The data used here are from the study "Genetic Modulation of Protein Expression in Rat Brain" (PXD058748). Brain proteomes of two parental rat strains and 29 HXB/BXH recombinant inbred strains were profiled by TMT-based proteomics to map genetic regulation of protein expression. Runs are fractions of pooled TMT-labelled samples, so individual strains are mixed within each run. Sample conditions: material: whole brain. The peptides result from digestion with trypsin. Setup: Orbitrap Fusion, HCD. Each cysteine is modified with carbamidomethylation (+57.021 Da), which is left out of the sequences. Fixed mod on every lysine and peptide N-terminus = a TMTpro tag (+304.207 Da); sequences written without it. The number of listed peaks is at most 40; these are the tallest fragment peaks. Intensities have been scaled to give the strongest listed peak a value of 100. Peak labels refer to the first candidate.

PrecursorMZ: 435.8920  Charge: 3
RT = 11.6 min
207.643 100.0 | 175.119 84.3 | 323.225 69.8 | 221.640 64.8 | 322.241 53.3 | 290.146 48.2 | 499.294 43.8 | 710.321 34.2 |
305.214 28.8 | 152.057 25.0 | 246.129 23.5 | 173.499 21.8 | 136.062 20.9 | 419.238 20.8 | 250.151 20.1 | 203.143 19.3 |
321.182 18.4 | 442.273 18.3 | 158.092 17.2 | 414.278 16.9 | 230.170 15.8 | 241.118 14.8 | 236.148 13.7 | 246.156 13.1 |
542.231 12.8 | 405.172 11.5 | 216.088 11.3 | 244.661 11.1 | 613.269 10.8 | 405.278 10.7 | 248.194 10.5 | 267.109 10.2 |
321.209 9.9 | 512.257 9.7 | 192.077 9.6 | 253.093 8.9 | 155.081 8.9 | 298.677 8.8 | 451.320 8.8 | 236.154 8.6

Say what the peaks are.
internal-GP at 155.08, y1-NH3 at 158.09, y1 at 175.12, b1²⁺ at 221.64, b2²⁺ at 250.15, internal-HD at 253.09, y2 at 290.15, b3²⁺ at 298.68, intact tag at 305.21, y3 at 405.17, a1 at 414.28, b1 at 442.27, b2 at 499.29, y4 at 542.23, y5 at 613.27, y6 at 710.32

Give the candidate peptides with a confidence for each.
HGPPAHDDR [near certain, 99%]